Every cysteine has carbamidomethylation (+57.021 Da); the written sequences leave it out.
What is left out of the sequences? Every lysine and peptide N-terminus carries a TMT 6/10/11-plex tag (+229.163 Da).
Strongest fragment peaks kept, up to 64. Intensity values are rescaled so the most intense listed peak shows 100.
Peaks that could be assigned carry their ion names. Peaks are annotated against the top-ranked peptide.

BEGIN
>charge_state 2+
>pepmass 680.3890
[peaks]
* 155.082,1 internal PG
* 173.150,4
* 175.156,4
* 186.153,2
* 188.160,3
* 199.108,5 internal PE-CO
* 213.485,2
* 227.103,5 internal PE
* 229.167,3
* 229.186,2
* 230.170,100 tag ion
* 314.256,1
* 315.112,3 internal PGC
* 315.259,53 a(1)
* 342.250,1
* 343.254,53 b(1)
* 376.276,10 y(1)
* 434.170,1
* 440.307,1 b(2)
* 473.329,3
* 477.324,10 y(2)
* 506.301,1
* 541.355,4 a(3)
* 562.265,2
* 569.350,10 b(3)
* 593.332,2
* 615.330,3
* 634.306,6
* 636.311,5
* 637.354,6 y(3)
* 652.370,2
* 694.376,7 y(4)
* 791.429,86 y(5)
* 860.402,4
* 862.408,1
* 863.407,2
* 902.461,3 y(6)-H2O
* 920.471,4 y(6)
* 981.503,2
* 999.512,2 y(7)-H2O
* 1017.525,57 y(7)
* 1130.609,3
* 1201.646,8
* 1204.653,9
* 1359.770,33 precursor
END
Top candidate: IPEPGCTK (99%)
Modifications: only the fixed ones
Matched intensity: 86%
Bonds covered: 7 of 7
Protein: Small proline-rich protein 3 (SPRR3, Q9UBC9)
Location: 53-60
Taxon: Homo sapiens
Residues the ladder does not order: none

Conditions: Taxonomy: Homo sapiens. Sample conditions: material: esophageal biopsy; multiplexed: Barrett's esophagus, paired adjacent normal and non-Barrett's control biopsies. Cleaved with trypsin. The peptides were measured on Q Exactive HF-X. Charge deconvolution was applied to those fragments whose charge was readable.